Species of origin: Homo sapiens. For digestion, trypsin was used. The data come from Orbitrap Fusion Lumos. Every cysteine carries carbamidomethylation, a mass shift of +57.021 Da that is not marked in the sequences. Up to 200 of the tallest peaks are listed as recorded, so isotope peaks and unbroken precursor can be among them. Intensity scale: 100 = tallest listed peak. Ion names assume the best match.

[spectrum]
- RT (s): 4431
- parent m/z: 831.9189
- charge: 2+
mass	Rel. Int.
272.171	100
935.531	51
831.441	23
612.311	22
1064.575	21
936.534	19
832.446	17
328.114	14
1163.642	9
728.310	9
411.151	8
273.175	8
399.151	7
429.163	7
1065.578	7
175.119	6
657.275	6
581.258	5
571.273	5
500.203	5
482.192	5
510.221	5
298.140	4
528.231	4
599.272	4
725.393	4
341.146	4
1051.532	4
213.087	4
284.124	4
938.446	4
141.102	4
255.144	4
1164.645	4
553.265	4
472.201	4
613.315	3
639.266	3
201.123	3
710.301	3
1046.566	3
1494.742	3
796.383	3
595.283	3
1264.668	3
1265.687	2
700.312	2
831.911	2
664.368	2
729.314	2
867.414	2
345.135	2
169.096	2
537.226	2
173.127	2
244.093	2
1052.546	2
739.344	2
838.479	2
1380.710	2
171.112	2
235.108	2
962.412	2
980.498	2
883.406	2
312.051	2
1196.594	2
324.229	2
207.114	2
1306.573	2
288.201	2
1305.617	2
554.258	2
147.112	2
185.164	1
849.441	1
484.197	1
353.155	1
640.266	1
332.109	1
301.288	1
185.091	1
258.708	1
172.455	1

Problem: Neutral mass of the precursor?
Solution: The m/z less the proton mass (1.00728), all multiplied by 2, is 1661.823 Da.

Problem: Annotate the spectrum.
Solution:
175.119 y1 +R
272.171 y2 +P
612.311 y5 +PQD
725.393 y6 +L
838.479 y7 +L
935.531 y8 +P
1064.575 y9 +E
1163.642 y10 +V
1494.742 y13 +DDT
169.096 b2 +AP
284.124 b3 +D
399.151 b4 +D
500.203 b5 +T
599.272 b6 +V
728.310 b7 +E
938.446 b9 +PL
1051.532 b10 +L
255.144 y2-NH3
595.283 y5-NH3
1046.566 y9-H2O
482.192 b5-H2O
581.258 b6-H2O
710.301 b7-H2O
141.102 a2
472.201 a5
571.273 a6
700.312 a7
173.127 TV-CO internal
185.091 PD-CO internal
201.123 TV internal
213.087 PD internal
244.093 QD internal
324.229 PLL internal
328.114 PDD internal
332.109 DDT internal
341.146 PQD internal
429.163 PDDT internal
528.231 PDDTV internal
657.275 PDDTVE internal
664.368 PLLPQD internal
273.175 y2 isotope
613.315 y5 isotope
729.314 b7 isotope
936.534 y8 isotope
1065.578 y9 isotope
1164.645 y10 isotope

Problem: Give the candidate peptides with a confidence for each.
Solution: APDDTVEPLLPQDPR (very strong)